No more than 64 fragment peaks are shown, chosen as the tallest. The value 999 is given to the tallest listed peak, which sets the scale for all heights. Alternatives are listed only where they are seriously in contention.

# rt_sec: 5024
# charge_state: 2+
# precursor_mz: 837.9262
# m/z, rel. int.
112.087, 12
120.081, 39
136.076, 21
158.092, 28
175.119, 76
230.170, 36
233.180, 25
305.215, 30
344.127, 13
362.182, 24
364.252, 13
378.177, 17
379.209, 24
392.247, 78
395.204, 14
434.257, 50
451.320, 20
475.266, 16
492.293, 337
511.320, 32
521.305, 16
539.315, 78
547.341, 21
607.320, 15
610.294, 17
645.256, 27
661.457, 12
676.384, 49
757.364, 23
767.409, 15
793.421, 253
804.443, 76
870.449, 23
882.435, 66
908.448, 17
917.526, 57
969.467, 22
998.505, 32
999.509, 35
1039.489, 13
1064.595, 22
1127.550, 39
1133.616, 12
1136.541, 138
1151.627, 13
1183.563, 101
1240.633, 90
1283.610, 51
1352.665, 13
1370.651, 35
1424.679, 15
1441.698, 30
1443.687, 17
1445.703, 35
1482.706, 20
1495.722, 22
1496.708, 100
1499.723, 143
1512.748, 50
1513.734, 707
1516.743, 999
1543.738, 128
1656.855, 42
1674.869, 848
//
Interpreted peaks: 175.119 -> y1; 379.209 -> y3; 492.293 -> y4; 607.320 -> y5; 793.421 -> y7; 908.448 -> y8; 1039.489 -> y9; 1136.541 -> y10; 1283.610 -> y11; 392.247 -> b1; 539.315 -> b2; 767.409 -> b4; 882.435 -> b5; 969.467 -> b6; 1183.563 -> b8; 158.092 -> y1-NH3; 362.182 -> y3-NH3; 475.266 -> y4-NH3; 521.305 -> b2-H2O; 364.252 -> a1; 511.320 -> a2; 344.127 -> PMD internal; 645.256 -> PMDSVD internal; 112.087 -> R-NH3 immonium; 120.081 -> F immonium; 305.215 -> tag ion
Best hit: [+304.2071]-SFPMDSVDIGFR
Certainty: 99%
Also possible: none found
Chemical formula: C69[13C]7H116N16[15N]2O22S
Precursor error: -1.8 ppm
Bonds covered: 10 of 11
Protein: Auxilin (Dnajc6, A0A8I6AMT9)
Stretches of unproven order: G10-F11

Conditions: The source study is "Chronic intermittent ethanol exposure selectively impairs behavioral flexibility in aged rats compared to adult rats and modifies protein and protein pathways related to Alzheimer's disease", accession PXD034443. Sample from Rattus norvegicus. Experimental condition: material: hippocampus; time: aged (70 weeks old at start); tmt mix: ethanol gavage and water gavage rats; fraction: 4. The digestion used trypsin. Recorded on Q Exactive HF.